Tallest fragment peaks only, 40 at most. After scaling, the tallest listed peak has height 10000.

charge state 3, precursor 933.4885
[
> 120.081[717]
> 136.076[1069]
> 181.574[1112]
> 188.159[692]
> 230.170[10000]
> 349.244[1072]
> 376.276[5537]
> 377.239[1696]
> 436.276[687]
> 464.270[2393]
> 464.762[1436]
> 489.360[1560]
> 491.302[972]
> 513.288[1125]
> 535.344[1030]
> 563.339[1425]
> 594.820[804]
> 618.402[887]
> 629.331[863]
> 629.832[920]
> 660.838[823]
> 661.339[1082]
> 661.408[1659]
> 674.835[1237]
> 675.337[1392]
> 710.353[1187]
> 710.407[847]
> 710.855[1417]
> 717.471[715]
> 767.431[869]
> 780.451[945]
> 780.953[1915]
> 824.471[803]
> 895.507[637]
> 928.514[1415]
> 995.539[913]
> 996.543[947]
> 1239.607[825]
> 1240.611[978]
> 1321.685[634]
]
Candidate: [TMT6plex]-RNGSGINPYC[Carbamidomethyl]ALIEEAYGLDK[TMT6plex], probability 99%
Precursor mass error: -1.4 ppm | Cleavages seen: 10 of 20 | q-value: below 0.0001 | Observed mass: 2797.444 Da | Residues the ladder does not order: R1-N7, L12-E15, G18-L19
Peak assignments: imm Y at 136.076 | tag ion at 230.170 | y1 at 376.276 | b7²⁺ at 464.762 | y2 at 491.302 | b8²⁺ at 513.288 | b9²⁺ at 594.820 | y4 at 661.408 | b10²⁺ at 674.835 | b10²⁺ M+1 at 675.337 | b11²⁺ at 710.353 | b11²⁺ M+1 at 710.855 | y5 at 824.471 | y6 at 895.507 | b7 at 928.514
Probably co-isolated: [TMT6plex]-FSVFGIDEDERNVSTGVVELK[TMT6plex], charge 3, m/z 933.50; its peaks: b2 at 464.270 | y2 at 489.360 | b3 at 563.339 | y3 at 618.402 | b4 at 710.407 | y4 at 717.471 | b5 at 767.431 | b7 at 995.539 | b9 at 1239.607

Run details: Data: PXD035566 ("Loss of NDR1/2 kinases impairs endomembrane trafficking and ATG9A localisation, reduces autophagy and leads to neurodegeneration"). In terms of species, the sample is from Mus musculus. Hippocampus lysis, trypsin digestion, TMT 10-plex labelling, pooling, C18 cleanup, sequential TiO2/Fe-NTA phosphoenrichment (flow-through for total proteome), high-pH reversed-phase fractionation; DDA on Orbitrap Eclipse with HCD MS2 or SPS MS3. The sample: strain: C57BL/6J background; material: hippocampus; time: postnatal day 20; extract: total proteome (phospho-enrichment flow-through), high-pH reversed-phase fraction; tmt mix: 5 control and 5 Ndr1/2 double knockout hippocampi; fraction: high-pH fraction 4. The digesting enzyme was trypsin. Instrument: Orbitrap Eclipse; fragmentation: HCD.